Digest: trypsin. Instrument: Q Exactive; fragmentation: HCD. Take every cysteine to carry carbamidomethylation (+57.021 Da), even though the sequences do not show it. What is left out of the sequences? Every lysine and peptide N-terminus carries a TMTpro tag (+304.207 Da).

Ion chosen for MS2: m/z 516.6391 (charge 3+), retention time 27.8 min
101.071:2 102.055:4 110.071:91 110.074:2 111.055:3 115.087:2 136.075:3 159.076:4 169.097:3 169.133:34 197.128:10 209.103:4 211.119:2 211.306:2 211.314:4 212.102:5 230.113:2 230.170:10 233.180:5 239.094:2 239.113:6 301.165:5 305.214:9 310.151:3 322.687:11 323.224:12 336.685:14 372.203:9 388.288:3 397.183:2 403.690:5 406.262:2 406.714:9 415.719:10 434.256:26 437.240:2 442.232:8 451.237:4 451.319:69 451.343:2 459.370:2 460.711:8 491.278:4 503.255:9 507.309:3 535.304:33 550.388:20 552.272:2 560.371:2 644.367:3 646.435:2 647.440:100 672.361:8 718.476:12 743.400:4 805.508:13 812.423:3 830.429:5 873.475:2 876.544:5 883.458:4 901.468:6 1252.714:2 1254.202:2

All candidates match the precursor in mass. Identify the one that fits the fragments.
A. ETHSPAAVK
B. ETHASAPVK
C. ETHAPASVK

ETHASAPVK, option B.

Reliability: very high, 99%
Matched peaks:
immonium E: 102.055
immonium H: 110.071
internal AS: 159.076
internal AP: 169.097
internal PV-CO: 169.133
internal PV: 197.128
internal HA: 209.103
internal TH-CO: 211.119
internal ASA-H2O: 212.102
internal ASA: 230.113
internal TH: 239.113
intact tag: 305.214
internal THA: 310.151
b3(2+): 336.685
b4(2+): 372.203
internal THAS: 397.183
a1: 406.262
b5-H2O(2+): 406.714
b5(2+): 415.719
b1: 434.256
b6-H2O(2+): 442.232
b6(2+): 451.237
y1: 451.319
y7(2+): 507.309
b2: 535.304
y2: 550.388
a3: 644.367
y3: 647.440
b3: 672.361
y4: 718.476
b4: 743.400
y5: 805.508
b5-H2O: 812.423
b5: 830.429
a6: 873.475
y6: 876.544
b6-H2O: 883.458
b6: 901.468